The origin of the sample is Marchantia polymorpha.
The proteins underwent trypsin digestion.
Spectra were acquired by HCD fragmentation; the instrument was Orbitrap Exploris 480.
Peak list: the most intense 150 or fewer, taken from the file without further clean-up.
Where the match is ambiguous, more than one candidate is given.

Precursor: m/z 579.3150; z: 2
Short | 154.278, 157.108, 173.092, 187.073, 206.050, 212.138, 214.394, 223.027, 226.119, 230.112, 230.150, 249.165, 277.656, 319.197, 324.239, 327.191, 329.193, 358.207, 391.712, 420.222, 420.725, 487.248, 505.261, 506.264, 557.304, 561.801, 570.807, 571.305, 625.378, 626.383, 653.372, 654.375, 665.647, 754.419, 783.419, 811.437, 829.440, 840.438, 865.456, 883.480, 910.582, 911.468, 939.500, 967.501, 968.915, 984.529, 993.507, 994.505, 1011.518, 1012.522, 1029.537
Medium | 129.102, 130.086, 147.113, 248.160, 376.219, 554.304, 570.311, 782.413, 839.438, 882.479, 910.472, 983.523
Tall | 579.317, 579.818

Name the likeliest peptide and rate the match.
RATPQVEGATK (prob. 99%)

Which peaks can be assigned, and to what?
m/z 147.11: y1
m/z 248.16: y2
m/z 319.20: y3
m/z 376.22: y4
m/z 505.26: y5
m/z 829.44: y8
m/z 329.19: b3
m/z 554.30: b5
m/z 277.66: b5++
m/z 653.37: b6
m/z 327.19: b6++
m/z 782.41: b7
m/z 391.71: b7++
m/z 839.44: b8
m/z 420.22: b8++
m/z 910.47: b9
m/z 1011.52: b10
m/z 129.10: y1-H2O
m/z 130.09: y1-NH3
m/z 230.15: y2-H2O
m/z 358.21: y4-H2O
m/z 487.25: y5-H2O
m/z 811.44: y8-H2O
m/z 983.52: y10-H2O
m/z 993.51: b10-H2O
m/z 625.38: a6
m/z 754.42: a7
m/z 882.48: a9
m/z 570.31: prec-H2O++
m/z 579.32: prec++
m/z 173.09: AT internal
m/z 187.07: EG internal
m/z 226.12: PQ internal
m/z 230.11: GAT internal
m/z 249.17: y2 isotope
m/z 420.73: b8++ isotope
m/z 506.26: y5 isotope
m/z 579.82: prec++ isotope
m/z 626.38: a6 isotope
m/z 654.38: b6 isotope
m/z 783.42: b7 isotope
m/z 840.44: b8 isotope
m/z 883.48: a9 isotope
m/z 911.47: b9 isotope
m/z 984.53: y10-H2O isotope
m/z 994.51: b10-H2O isotope
m/z 1012.52: b10 isotope

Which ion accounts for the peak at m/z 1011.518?
At m/z 1011.518: b10, corresponding to the first 10 residues (RATPQVEGAT), charge 1+.

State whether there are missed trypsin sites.
1, on the C-terminal side of R1.

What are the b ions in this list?
b3, b5, b6, b7, b8, b9 and b10.

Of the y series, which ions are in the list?
y1, y2, y3, y4, y5 and y8.